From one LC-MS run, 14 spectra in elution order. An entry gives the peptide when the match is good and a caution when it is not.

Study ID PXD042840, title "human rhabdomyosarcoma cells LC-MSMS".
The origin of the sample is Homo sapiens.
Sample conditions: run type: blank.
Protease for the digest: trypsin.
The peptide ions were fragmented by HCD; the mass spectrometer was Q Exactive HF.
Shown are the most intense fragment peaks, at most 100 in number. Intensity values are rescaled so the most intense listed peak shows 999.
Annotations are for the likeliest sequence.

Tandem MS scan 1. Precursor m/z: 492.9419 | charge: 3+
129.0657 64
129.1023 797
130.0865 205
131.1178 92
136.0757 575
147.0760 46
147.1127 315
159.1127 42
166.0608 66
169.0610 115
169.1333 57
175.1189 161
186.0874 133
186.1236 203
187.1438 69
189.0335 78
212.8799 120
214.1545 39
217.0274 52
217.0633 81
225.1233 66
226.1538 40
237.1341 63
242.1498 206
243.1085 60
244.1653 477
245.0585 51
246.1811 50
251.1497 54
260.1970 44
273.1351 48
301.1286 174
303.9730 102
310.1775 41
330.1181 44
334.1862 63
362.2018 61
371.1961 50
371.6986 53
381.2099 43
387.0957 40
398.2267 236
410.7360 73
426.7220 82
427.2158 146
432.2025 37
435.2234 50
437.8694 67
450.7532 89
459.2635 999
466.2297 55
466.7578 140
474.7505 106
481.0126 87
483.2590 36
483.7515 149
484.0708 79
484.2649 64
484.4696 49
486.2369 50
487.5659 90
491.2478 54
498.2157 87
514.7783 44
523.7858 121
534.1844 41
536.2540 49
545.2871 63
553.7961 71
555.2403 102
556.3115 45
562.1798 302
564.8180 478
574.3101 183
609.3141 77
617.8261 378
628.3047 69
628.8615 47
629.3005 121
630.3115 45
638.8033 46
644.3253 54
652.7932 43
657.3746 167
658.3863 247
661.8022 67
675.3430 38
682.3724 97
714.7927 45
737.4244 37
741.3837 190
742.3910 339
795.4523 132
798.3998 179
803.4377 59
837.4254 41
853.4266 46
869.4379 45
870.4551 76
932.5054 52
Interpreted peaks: 147.1127 [y1 +K] | 260.1970 [y2 +L] | 658.3863 [y6] | 795.4523 [y7 +H] | 398.2267 [y7 2+] | 932.5054 [y8 +H] | 466.7578 [y8 2+] | 564.8180 [y10 2+ +PV] | 628.8615 [y11 2+ +K] | 657.3746 [y12 2+ +G] | 682.3724 [b6] | 545.2871 [b10 2+] | 609.3141 [b11 2+ +Q] | 129.1023 [y1-H2O] | 130.0865 [y1-NH3] | 556.3115 [y10-NH3 2+] | 334.1862 [int PVH] | 136.0757 [immonium Y]
Ranking:
1. YGKPVHHGVNQLK [firm]
PTMs: none; Organism: Homo sapiens; Precursor neutral mass: 1475.804 Da; Residues the ladder does not order: P4-V5, G8-N10

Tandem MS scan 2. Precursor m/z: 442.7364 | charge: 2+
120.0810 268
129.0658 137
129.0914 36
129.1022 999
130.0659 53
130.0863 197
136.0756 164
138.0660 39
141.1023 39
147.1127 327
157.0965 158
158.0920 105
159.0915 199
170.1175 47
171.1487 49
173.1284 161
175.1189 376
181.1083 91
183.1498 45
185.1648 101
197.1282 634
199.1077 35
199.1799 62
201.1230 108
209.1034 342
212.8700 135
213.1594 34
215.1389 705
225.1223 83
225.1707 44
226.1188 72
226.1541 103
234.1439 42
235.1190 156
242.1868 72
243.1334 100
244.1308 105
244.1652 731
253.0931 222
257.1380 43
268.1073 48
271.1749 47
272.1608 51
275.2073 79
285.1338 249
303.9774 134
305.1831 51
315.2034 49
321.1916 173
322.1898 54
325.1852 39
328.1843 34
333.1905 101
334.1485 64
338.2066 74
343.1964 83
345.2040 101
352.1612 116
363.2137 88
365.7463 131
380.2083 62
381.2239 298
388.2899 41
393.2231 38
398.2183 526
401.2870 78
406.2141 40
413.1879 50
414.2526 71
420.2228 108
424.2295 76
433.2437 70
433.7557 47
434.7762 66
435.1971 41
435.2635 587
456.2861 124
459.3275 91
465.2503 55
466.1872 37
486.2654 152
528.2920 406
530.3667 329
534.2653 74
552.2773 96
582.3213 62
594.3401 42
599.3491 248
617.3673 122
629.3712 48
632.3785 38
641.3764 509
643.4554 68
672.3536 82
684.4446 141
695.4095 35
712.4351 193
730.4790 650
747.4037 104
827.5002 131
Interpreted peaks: 175.1189 [y1 +R] | 333.1905 [y3 +GT] | 420.2228 [y4 +S] | 632.3785 [y6 +VL] | 747.4037 [y7 +D] | 253.0931 [b2 +HD] | 352.1612 [b3 +V] | 465.2503 [b4 +L] | 552.2773 [b5 +S] | 158.0920 [y1-NH3] | 334.1485 [b3-H2O] | 534.2653 [b5-H2O]
Ranking:
1. HDVLSGTR [fair]
Precursor neutral mass: 883.458 Da

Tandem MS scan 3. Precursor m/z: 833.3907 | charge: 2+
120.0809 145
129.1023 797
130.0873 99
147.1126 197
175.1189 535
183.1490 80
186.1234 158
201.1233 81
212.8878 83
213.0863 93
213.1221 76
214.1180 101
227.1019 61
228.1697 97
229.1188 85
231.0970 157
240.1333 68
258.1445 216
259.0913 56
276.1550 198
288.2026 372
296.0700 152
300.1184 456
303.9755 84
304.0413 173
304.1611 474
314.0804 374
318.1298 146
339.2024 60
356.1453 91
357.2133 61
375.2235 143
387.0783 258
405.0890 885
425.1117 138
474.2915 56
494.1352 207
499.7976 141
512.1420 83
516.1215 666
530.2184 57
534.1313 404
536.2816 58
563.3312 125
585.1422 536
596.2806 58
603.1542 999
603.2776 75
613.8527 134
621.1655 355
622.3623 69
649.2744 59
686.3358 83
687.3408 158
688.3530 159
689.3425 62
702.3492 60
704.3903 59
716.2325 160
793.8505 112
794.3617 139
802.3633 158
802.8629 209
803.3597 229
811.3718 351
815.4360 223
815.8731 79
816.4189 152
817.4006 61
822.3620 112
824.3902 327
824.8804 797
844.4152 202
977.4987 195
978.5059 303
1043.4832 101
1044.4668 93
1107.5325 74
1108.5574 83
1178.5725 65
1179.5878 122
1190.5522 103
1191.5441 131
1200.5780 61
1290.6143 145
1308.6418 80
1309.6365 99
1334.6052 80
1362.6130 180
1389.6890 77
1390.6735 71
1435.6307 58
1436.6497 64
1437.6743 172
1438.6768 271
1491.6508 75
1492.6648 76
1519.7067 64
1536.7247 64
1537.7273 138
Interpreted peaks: none
Ranking: unassigned
Precursor neutral mass: 1664.767 Da

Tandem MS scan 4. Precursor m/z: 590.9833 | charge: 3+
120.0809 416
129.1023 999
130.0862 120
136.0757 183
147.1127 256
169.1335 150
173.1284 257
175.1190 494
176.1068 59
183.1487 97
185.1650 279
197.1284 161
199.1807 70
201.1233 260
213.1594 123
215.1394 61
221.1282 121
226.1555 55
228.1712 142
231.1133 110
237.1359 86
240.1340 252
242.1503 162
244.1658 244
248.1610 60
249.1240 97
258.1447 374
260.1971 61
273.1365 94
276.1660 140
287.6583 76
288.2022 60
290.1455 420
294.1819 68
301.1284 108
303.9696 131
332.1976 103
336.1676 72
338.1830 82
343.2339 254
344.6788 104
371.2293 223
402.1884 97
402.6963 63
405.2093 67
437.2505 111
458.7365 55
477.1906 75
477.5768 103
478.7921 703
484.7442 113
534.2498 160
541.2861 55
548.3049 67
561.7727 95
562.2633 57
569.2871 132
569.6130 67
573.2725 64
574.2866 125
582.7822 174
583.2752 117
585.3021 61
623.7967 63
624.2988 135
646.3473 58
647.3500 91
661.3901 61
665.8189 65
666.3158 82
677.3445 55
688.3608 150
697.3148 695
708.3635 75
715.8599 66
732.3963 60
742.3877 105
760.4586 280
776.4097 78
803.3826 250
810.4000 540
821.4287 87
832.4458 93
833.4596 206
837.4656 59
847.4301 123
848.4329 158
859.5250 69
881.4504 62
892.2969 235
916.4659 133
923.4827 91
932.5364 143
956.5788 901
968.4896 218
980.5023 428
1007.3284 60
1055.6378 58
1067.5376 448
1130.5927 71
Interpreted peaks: 175.1190 [y1 +R] | 338.1830 [y2 +Y] | 437.2505 [y3 +V] | 287.6583 [y4 2+ +H] | 688.3608 [y5 +N] | 344.6788 [y5 2+] | 803.3826 [y6 +N[Deamidated]] | 402.1884 [y6 2+] | 916.4659 [y7 +L] | 458.7365 [y7 2+] | 1130.5927 [y9 +TI] | 715.8599 [y11 2+ +HY] | 242.1503 [b3 +GAI] | 742.3877 [b7] | 336.1676 [y5-NH3 2+] | 837.4656 [b8-H2O] | 585.3021 [parent-NH3 3+] | 136.0757 [immonium Y]
Ranking:
1. GAIVHYTILN[Deamidated]NHVYR [good]
PTMs: deamidation on N10; Organism: Homo sapiens; Precursor neutral mass: 1769.928 Da; Residues the ladder does not order: G1-I3, H5-Y6

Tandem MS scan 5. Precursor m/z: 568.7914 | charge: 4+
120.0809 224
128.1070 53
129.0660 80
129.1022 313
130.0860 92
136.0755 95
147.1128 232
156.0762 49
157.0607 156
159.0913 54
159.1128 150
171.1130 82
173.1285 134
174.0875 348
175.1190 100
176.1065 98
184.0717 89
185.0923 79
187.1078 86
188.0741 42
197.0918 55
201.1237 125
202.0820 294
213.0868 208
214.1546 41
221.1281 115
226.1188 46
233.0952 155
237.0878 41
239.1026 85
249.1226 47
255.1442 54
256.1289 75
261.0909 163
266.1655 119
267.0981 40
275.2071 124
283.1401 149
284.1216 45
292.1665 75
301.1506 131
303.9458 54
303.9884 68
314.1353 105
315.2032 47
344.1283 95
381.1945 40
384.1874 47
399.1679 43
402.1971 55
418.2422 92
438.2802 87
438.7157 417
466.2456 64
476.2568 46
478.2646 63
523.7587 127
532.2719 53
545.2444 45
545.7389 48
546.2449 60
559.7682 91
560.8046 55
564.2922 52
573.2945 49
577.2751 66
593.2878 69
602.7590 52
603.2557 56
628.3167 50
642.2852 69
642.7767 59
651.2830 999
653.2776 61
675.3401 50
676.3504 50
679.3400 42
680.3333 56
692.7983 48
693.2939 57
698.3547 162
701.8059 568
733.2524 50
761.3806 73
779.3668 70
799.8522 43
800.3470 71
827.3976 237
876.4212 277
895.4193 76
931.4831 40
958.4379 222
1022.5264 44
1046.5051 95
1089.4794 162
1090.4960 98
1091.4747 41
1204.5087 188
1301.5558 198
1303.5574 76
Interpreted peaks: 175.1190 [y1 +R] | 418.2422 [y3 +KD] | 266.1655 [y4 2+ +I] | 761.3806 [y6 +DD] | 381.1945 [y6 2+] | 931.4831 [y8 +GL] | 466.2456 [y8 2+] | 1046.5051 [y9 +N[Deamidated]] | 523.7587 [y9 2+] | 573.2945 [y10 2+ +V] | 675.3401 [y17 3+] | 249.1226 [b2 +FT] | 564.2922 [b9 2+] | 628.3167 [y11-H2O 2+] | 221.1281 [a2] | 120.0809 [immonium F] | 159.0913 [immonium W]
Ranking:
1. FTGIKHEWQVN[Deamidated]GLDDIKDR [good]
PTMs: deamidation on N11; Organism: Homo sapiens; Precursor neutral mass: 2271.136 Da; Residues the ladder does not order: F1-T2, G3-Q9, G12-L13, K17-D18

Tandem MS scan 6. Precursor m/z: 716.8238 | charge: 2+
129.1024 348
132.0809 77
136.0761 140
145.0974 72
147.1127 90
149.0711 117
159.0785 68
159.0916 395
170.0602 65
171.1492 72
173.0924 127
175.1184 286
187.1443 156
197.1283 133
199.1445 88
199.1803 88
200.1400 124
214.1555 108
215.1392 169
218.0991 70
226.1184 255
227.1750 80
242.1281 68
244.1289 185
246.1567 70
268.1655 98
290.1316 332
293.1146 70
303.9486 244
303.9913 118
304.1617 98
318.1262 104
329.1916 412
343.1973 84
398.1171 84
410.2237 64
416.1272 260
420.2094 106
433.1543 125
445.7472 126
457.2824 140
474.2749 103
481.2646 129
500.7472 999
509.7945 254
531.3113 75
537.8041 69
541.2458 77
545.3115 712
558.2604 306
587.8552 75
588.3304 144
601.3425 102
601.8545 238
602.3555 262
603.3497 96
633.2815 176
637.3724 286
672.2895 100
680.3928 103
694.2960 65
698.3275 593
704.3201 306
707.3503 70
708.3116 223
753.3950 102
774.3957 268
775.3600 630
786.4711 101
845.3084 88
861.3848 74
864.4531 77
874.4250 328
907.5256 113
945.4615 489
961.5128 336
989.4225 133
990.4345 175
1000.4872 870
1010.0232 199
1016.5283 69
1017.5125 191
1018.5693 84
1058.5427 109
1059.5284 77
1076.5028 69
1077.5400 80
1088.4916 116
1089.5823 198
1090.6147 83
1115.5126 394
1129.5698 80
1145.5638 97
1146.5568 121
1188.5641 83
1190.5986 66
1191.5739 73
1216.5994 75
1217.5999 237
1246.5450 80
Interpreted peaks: 175.1184 [y1 +R] | 329.1916 [y3 +PG] | 457.2824 [y4 +K] | 588.3304 [y5 +M] | 774.3957 [y7 +GE] | 1000.4872 [y9 +PE] | 500.7472 [y9 2+] | 1115.5126 [y10 +D] | 558.2604 [y10 2+] | 1246.5450 [y11 +M] | 318.1262 [b2 +WM] | 433.1543 [b3 +D] | 845.3084 [b7] | 290.1316 [a2] | 708.3116 [parent-NH3 2+] | 159.0916 [immonium W]
Ranking:
1. WMDPEGEMKPGR [firm]
PTMs: none; Organism: Homo sapiens; Precursor neutral mass: 1431.633 Da; Residues the ladder does not order: P4-E5, G6-E7, P10-G11

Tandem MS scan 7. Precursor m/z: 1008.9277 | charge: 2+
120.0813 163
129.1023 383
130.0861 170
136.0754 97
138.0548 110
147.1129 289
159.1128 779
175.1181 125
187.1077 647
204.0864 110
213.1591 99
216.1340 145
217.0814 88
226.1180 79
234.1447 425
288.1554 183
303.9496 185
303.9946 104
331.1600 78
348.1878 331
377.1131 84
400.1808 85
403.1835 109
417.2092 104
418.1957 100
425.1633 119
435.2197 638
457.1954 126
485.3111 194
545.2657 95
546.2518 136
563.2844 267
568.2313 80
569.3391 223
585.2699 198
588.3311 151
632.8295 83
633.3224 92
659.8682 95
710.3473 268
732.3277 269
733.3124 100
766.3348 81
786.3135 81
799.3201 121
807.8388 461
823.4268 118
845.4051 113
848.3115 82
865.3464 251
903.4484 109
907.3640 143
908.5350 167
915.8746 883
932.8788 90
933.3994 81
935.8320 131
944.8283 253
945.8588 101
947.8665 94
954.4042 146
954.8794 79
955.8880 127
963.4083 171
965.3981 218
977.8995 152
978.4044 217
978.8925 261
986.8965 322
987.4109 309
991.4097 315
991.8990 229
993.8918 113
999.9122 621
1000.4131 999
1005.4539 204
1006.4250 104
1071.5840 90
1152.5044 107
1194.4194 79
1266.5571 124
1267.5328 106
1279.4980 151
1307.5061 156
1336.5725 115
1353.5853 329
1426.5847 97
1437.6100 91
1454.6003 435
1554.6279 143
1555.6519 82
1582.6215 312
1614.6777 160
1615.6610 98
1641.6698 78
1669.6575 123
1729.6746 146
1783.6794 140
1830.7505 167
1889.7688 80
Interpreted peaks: none
Ranking: unidentified
Precursor neutral mass: 2015.841 Da

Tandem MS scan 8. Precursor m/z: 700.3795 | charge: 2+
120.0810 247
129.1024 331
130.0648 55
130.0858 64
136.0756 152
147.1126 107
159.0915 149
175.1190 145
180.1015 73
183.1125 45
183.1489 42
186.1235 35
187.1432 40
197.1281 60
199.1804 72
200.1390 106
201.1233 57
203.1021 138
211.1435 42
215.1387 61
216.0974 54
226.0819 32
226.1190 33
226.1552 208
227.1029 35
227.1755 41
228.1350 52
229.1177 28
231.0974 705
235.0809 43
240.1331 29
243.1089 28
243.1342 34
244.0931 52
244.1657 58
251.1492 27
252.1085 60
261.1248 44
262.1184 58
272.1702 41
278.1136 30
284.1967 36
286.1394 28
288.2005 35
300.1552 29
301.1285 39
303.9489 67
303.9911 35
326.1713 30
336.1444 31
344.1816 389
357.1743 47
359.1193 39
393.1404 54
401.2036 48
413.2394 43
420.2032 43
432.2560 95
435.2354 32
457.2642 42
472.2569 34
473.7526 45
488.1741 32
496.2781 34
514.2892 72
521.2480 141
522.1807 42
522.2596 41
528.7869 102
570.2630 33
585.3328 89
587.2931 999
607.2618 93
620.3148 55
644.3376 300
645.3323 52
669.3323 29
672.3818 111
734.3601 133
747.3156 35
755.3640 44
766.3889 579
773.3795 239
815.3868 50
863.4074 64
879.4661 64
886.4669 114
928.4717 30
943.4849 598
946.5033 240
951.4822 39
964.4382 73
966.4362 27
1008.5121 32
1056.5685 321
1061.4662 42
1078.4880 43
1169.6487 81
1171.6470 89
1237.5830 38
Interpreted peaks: 147.1126 [y1 +K] | 432.2560 [y3 +RE] | 644.3376 [y5 +PD] | 773.3795 [y6 +E] | 886.4669 [y7 +I] | 943.4849 [y8 +G] | 1056.5685 [y9 +L] | 528.7869 [y9 2+] | 1169.6487 [y10 +I] | 585.3328 [y10 2+] | 231.0974 [b2 +TE] | 344.1816 [b3 +I] | 457.2642 [b4 +L] | 514.2892 [b5 +G] | 129.1024 [y1-H2O] | 130.0858 [y1-NH3] | 755.3640 [y6-H2O] | 326.1713 [b3-H2O] | 496.2781 [b5-H2O] | 203.1021 [a2] | 284.1967 [int ILG] | 300.1552 [int GIE] | 413.2394 [int EILG]
Ranking:
1. TEILGIEPDREK [firm]
PTMs: none; Organism: Homo sapiens; Precursor neutral mass: 1398.744 Da; Residues the ladder does not order: T1-E2, P8-D9, R10-E11

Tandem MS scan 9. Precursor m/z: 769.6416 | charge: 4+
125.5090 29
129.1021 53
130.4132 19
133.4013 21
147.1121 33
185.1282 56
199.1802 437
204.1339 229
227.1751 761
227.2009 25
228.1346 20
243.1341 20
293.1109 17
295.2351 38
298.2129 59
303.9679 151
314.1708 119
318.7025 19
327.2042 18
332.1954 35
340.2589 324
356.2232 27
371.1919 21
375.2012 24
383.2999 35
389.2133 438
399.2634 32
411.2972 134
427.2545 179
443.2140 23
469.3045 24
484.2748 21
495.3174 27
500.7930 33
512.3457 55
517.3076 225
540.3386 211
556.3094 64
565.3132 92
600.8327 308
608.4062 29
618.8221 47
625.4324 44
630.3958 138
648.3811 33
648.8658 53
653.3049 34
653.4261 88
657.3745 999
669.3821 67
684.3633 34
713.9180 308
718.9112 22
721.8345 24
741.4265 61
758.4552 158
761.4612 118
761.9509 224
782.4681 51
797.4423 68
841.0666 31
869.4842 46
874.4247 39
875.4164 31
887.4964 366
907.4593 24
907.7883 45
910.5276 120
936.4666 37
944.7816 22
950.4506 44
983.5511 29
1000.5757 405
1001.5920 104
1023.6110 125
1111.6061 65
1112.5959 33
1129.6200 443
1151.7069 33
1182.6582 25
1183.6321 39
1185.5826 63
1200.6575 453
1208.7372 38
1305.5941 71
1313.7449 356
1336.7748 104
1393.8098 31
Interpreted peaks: none
Ranking: no confident match
Precursor neutral mass: 3074.537 Da

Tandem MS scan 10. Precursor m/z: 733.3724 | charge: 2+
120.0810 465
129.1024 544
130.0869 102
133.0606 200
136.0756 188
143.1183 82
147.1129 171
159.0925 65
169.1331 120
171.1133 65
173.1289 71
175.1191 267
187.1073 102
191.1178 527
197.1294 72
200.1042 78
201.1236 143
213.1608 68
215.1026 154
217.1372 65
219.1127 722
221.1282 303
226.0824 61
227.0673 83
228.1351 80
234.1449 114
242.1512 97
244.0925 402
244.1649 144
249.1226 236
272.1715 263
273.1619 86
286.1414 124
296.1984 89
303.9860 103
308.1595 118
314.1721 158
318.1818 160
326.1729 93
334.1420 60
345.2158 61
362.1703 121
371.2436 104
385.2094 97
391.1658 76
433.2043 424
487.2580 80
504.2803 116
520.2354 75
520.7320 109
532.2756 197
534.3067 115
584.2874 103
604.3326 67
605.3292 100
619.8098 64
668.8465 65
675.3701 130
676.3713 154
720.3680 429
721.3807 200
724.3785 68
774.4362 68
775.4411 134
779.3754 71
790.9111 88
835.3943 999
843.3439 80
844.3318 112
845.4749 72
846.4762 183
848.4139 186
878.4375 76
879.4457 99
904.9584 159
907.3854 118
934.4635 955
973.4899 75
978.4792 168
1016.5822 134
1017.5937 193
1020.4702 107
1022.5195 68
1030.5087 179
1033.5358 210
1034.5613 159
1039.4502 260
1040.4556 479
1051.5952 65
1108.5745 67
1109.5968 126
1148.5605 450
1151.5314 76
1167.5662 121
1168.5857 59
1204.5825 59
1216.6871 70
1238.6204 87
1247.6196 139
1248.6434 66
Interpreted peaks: 175.1191 [y1 +R] | 272.1715 [y2 +P] | 371.2436 [y3 +V] | 534.3067 [y4 +Y] | 720.3680 [y6 +GE] | 835.3943 [y7 +N[Deamidated]] | 934.4635 [y8 +V] | 1033.5358 [y9 +V] | 1148.5605 [y10 +D] | 1247.6196 [y11 +V] | 219.1127 [b2 +AF] | 318.1818 [b3 +V] | 433.2043 [b4 +D] | 532.2756 [b5 +V] | 191.1178 [a2] | 504.2803 [a5] | 314.1721 [int VDV] | 362.1703 [int FVD] | 120.0810 [immonium F] | 136.0756 [immonium Y]
Ranking:
1. AFVDVVN[Deamidated]GEYVPR [firm]
PTMs: deamidation on N7; Organism: Homo sapiens; Precursor neutral mass: 1464.730 Da; Residues the ladder does not order: A1-F2, G8-E9

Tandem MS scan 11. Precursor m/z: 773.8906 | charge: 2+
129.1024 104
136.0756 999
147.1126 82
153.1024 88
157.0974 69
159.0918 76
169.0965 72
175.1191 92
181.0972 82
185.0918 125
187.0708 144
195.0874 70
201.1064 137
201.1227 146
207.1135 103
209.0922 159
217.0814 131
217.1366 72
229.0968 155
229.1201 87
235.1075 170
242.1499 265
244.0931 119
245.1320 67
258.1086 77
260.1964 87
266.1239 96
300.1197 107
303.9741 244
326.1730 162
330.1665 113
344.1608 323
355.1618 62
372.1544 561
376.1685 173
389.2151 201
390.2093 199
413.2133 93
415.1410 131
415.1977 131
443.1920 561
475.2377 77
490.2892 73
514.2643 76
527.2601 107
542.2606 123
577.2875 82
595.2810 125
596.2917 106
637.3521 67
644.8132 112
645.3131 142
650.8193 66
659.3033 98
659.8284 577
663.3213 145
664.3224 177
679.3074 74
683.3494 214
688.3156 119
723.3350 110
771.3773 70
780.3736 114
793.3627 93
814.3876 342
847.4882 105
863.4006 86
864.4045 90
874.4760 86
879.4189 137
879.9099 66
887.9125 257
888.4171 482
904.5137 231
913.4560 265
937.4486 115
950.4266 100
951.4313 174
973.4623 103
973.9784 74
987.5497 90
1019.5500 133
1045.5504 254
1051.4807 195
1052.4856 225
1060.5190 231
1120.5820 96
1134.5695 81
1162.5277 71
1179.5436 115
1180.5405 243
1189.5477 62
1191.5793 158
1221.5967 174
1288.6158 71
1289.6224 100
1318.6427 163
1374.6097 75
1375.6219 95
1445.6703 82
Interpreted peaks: 147.1126 [y1 +K] | 260.1964 [y2 +L] | 490.2892 [y4 +TE] | 637.3521 [y5 +F] | 847.4882 [y7 +PL] | 904.5137 [y8 +G] | 1019.5500 [y9 +N[Deamidated]] | 1134.5695 [y10 +D] | 1221.5967 [y11 +S] | 1318.6427 [y12 +P] | 659.8284 [y12 2+] | 229.1201 [b2 +VE] | 326.1730 [b3 +P] | 129.1024 [y1-H2O] | 650.8193 [y12-H2O 2+] | 201.1227 [a2]
Ranking:
1. VEPSDN[Deamidated]GPLFTELK [good]
PTMs: deamidation on N6; Organism: Homo sapiens; Precursor neutral mass: 1545.767 Da; Residues the ladder does not order: V1-E2, P8-L9, T11-E12

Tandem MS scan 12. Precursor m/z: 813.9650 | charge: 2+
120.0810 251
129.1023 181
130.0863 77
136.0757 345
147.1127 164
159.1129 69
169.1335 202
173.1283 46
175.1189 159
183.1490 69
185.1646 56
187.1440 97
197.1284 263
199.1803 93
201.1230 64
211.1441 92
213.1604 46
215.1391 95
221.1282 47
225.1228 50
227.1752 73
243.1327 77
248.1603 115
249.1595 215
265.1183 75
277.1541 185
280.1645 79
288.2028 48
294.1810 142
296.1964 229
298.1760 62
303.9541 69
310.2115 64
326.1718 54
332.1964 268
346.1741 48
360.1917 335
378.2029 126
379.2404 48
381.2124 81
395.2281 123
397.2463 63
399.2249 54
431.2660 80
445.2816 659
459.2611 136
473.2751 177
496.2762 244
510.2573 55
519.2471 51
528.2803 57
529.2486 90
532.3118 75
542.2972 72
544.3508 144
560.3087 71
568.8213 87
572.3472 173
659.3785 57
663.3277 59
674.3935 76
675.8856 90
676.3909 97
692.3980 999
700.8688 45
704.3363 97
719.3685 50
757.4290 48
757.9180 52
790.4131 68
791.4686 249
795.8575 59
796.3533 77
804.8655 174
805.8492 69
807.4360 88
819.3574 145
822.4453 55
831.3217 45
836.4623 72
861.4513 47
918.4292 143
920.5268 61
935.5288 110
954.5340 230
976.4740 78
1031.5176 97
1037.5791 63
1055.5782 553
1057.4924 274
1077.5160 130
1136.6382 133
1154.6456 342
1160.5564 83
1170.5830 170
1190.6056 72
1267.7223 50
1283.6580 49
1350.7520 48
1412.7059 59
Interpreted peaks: 147.1127 [y1 +K] | 294.1810 [y2 +F] | 395.2281 [y3 +T] | 496.2762 [y4 +T] | 692.3980 [y6 +PV] | 791.4686 [y7 +V] | 954.5340 [y8 +Y] | 1055.5782 [y9 +T] | 1154.6456 [y10 +V] | 1267.7223 [y11 +L] | 1350.7520 [y12 +T[Dehydrated]] | 675.8856 [y12 2+] | 277.1541 [b2 +LY] | 360.1917 [b3 +T[Dehydrated]] | 473.2751 [b4 +L] | 572.3472 [b5 +V] | 836.4623 [b7 +TY] | 935.5288 [b8 +V] | 129.1023 [y1-H2O] | 130.0863 [y1-NH3] | 378.2029 [y3-NH3] | 674.3935 [y6-H2O] | 1037.5791 [y9-H2O] | 1136.6382 [y10-H2O] | 568.8213 [y10-H2O 2+] | 249.1595 [a2] | 332.1964 [a3] | 445.2816 [a4] | 544.3508 [a5] | 169.1335 [int T[Dehydrated]L-CO] | 173.1283 [int VT-CO] | 185.1646 [int LV-CO] | 197.1284 [int T[Dehydrated]L] | 201.1230 [int VT] | 213.1604 [int LV] | 265.1183 [int TY] | 280.1645 [int PVT-H2O] | 296.1964 [int T[Dehydrated]LV] | 298.1760 [int PVT] | 397.2463 [int T[Dehydrated]LVT] | 399.2249 [int PVTT] | 459.2611 [int YT[Dehydrated]LV] | 120.0810 [immonium F] | 136.0757 [immonium Y] | 676.3909 [y12 2+ iso1]
Ranking:
1. LYT[Dehydrated]LVTYVPVTTFK [fair]
Precursor neutral mass: 1625.915 Da

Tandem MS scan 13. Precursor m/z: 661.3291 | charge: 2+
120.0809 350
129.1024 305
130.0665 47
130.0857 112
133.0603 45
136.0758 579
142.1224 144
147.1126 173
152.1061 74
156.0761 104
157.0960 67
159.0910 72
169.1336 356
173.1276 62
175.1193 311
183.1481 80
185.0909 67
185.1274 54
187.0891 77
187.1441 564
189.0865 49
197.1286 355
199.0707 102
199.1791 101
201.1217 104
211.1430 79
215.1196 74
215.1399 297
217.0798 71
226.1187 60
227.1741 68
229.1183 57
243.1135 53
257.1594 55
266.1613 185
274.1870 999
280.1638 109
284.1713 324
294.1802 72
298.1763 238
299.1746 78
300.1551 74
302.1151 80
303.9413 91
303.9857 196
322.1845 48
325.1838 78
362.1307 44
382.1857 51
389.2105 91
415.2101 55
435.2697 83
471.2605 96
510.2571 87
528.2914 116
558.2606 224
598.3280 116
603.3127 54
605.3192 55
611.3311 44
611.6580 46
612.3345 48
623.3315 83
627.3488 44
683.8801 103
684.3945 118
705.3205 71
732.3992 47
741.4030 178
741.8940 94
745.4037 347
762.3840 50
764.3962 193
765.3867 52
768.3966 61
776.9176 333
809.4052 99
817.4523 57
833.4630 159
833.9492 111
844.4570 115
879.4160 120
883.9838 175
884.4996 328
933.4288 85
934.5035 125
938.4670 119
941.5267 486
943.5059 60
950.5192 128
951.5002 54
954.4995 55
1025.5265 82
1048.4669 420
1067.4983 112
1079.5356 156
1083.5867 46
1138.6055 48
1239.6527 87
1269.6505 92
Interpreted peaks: none
Ranking: no reliable match
Precursor neutral mass: 1320.644 Da

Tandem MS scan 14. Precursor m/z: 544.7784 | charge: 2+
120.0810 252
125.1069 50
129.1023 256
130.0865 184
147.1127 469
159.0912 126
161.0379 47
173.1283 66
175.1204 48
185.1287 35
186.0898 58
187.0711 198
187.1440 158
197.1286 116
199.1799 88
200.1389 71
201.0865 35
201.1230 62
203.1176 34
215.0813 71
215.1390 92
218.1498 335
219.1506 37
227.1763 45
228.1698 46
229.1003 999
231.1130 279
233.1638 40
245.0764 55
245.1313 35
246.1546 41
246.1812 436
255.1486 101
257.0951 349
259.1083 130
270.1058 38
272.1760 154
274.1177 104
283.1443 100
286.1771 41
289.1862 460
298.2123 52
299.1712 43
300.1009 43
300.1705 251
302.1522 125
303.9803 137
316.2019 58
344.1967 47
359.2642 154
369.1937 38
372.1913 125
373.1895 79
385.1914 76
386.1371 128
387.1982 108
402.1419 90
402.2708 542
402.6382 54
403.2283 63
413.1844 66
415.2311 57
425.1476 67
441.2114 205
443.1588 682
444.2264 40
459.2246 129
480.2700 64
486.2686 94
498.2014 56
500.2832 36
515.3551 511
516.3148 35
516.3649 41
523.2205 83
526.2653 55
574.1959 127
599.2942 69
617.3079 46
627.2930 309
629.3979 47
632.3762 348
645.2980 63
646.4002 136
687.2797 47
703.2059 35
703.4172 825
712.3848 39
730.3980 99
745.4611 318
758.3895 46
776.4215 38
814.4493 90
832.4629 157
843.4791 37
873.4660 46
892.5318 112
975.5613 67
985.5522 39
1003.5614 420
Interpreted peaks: 147.1127 [y1 +K] | 218.1498 [y2 +A] | 289.1862 [y3 +A] | 402.2708 [y4 +L] | 515.3551 [y5 +I] | 646.4002 [y6 +M] | 703.4172 [y7 +G] | 832.4629 [y8 +E] | 257.0951 [b2 +C[Pyro-carbamidomethyl]L] | 386.1371 [b3 +E] | 443.1588 [b4 +G] | 574.1959 [b5 +M] | 687.2797 [b6 +I] | 129.1023 [y1-H2O] | 130.0865 [y1-NH3] | 200.1389 [y2-H2O] | 201.1230 [y2-NH3] | 814.4493 [y8-H2O] | 425.1476 [b4-H2O] | 229.1003 [a2] | 185.1287 [int LA] | 187.0711 [int EG] | 199.1799 [int IL-CO] | 227.1763 [int IL] | 245.1313 [int MI] | 298.2123 [int ILA] | 302.1522 [int GMI] | 219.1506 [y2 iso1]
Ranking:
1. C[Pyro-carbamidomethyl]LEGMILAAK [fair]
Precursor neutral mass: 1087.542 Da